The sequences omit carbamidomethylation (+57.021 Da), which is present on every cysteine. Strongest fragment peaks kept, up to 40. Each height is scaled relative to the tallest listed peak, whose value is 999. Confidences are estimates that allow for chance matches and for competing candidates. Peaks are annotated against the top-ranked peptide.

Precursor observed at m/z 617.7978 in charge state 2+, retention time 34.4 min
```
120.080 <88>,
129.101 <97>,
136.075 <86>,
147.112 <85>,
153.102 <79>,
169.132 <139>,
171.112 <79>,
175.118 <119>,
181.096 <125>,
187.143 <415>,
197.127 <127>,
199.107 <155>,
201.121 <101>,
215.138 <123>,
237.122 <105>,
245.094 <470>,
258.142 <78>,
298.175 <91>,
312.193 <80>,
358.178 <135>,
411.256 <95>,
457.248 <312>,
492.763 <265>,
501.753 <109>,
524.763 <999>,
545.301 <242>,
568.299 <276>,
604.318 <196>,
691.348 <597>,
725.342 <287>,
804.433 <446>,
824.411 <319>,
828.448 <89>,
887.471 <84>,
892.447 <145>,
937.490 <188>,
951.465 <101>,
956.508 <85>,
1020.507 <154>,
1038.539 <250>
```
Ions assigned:
175.118 → y1 +R
457.248 → y4 +PGQ
604.318 → y5 +F
691.348 → y6 +S
804.433 → y7 +I
951.465 → y8 +M[Oxidation]
524.763 → y9 2+ +P
887.471 → y8-CH4SO
492.763 → y9-CH4SO 2+
358.178 → int. PM[Oxidation]I
120.080 → imm F
Candidate: ADPM[Oxidation]ISFPGQR - 0.99
Modified residues: oxidation on M4
Monoisotopic mass: 1233.5812 Da
Mass error: -0.1 ppm
Intensity explained: 42%
Bond coverage: 7 of 10
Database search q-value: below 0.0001
Measured neutral mass: 1233.581 Da

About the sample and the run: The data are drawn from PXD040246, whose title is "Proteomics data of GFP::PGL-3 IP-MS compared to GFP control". The biological material was derived from Caenorhabditis elegans. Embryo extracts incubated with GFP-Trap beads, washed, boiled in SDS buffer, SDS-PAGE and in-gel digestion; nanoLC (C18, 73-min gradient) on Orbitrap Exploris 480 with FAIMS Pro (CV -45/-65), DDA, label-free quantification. Experimental condition: material: embryos; treatment: heat stress (26 °C); extract: GFP-Trap immunoprecipitation. The protein sample was treated with trypsin for digestion. The spectra come from Orbitrap Exploris 480, and fragmentation was by HCD.